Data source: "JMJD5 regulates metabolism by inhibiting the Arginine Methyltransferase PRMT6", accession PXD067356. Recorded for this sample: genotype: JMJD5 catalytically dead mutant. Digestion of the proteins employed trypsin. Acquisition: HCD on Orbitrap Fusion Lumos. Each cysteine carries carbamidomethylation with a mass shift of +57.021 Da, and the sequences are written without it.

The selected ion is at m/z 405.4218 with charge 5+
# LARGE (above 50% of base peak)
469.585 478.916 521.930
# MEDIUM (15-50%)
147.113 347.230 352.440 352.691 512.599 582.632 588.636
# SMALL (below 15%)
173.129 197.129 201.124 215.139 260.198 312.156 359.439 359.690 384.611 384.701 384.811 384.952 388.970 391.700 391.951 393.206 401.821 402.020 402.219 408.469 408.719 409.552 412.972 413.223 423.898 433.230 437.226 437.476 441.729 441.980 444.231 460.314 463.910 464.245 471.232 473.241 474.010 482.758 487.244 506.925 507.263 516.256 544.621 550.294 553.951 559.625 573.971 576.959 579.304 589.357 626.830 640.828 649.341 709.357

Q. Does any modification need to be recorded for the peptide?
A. Nope.

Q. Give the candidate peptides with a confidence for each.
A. NAREGTRSPRTAHEISLK - 0.99

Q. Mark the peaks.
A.
y1: 147.113
IS-CO internal: 173.129
IS internal: 201.124
y2: 260.198
y3: 347.230
b7²⁺: 393.206
precursor-H2O⁵⁺: 401.821
precursor-NH3⁵⁺: 402.020
precursor-NH3⁵⁺ 13C: 402.219
b11³⁺: 409.552
b12³⁺: 433.230
y4: 460.314
b4: 471.232
b13³⁺: 478.916
b14³⁺: 521.930
b15³⁺: 559.625
b16³⁺: 588.636
y5: 589.357
b12-NH3²⁺: 640.828
b12²⁺: 649.341
b13-NH3²⁺: 709.357

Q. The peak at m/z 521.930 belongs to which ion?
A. The annotation at m/z 521.930 is b14³⁺, which stands for the first 14 residues (NAREGTRSPRTAHE), charge 3+.

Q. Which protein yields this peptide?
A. Nuclear receptor corepressor 1 (NCOR1, O75376, Homo sapiens), residues 1227 to 1244.

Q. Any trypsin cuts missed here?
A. The enzyme failed to cut after R3, R7 and R10, giving a count of 3.